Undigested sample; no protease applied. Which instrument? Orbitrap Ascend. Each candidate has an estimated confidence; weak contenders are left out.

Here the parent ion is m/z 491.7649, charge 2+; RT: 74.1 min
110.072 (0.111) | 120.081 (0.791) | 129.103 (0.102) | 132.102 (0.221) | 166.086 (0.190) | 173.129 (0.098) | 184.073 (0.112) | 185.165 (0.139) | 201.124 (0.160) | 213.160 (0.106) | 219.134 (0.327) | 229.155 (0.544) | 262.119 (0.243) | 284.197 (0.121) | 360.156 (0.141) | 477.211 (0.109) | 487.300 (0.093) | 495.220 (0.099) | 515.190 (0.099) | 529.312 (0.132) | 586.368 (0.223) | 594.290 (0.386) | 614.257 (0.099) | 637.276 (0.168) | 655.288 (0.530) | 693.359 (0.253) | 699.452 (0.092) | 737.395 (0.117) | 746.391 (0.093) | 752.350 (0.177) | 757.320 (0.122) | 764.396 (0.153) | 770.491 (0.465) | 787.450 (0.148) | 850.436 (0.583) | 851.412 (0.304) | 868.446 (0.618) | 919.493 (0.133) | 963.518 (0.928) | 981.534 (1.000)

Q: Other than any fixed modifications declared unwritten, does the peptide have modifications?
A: No.

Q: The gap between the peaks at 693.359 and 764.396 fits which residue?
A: Gap of 71.037 observed, consistent with residue mass 71.037 for alanine (A).

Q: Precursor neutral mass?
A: M = (m/z − 1.00728) × 2 = 981.515 Da.

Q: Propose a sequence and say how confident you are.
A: EHDLVVASL
Probability correct: 0.98

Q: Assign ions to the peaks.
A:
  594.290 b5+
  219.134 y2+
  693.359 b6+
  132.102 y1+
  201.124 y2-H2O+
  764.396 b7+
  110.072 immonium H
  477.211 b4-H2O+
  495.220 b4+
  746.391 b7-H2O+

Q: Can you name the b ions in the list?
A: b4, b5, b6 and b7.

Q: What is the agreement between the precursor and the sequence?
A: A theoretical m/z of 491.7638 puts the error at +2.2 ppm.